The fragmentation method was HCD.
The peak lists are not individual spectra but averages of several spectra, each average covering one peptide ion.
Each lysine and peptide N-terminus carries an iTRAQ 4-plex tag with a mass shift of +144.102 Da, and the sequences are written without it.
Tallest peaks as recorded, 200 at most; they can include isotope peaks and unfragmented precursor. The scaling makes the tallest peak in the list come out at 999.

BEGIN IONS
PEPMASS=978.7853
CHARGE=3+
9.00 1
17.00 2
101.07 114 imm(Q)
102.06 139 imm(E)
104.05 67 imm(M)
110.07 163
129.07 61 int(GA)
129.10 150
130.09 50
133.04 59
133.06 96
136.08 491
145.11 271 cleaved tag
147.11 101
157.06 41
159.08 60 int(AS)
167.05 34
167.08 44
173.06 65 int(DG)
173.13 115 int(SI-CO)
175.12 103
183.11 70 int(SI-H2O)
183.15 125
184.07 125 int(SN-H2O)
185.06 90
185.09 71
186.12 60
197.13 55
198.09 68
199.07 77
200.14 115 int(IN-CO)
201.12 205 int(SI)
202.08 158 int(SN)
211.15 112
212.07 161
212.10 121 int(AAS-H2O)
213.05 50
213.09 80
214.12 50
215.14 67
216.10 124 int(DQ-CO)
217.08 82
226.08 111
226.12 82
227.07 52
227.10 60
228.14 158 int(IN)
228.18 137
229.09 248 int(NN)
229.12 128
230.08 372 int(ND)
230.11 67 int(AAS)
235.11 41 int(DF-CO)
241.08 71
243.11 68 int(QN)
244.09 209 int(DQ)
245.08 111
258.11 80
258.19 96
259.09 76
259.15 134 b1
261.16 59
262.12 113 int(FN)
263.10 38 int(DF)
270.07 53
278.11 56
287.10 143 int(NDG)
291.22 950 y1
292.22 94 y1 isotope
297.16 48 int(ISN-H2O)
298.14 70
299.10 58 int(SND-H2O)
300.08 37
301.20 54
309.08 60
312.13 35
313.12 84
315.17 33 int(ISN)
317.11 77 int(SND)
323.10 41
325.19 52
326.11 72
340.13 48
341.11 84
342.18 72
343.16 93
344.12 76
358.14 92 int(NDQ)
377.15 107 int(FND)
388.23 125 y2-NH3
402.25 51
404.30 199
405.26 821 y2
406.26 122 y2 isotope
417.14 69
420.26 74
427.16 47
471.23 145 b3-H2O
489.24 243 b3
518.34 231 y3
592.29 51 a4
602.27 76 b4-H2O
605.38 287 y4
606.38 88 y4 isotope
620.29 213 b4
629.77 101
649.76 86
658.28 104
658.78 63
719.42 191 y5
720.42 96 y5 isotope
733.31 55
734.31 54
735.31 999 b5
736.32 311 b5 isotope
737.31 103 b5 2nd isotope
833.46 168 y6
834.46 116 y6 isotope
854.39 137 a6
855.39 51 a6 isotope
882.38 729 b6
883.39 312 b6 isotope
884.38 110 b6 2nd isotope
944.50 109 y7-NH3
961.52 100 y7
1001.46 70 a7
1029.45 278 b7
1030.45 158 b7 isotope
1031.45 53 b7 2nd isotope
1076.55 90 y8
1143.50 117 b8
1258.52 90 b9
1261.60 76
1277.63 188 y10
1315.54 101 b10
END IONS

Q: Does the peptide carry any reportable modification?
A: No, none.

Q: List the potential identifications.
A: NETMDFFNDGAASISNDQNNSINK
Estimated confidence: 0.99

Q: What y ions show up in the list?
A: y1, y2, y3, y4, y5, y6, y7, y8 and y10.

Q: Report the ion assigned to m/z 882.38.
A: At m/z 882.38 the ion is b6, which denotes the first 6 residues (NETMDF), charge 1+.

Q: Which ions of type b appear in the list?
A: b1, b3, b4, b5, b6, b7, b8, b9 and b10.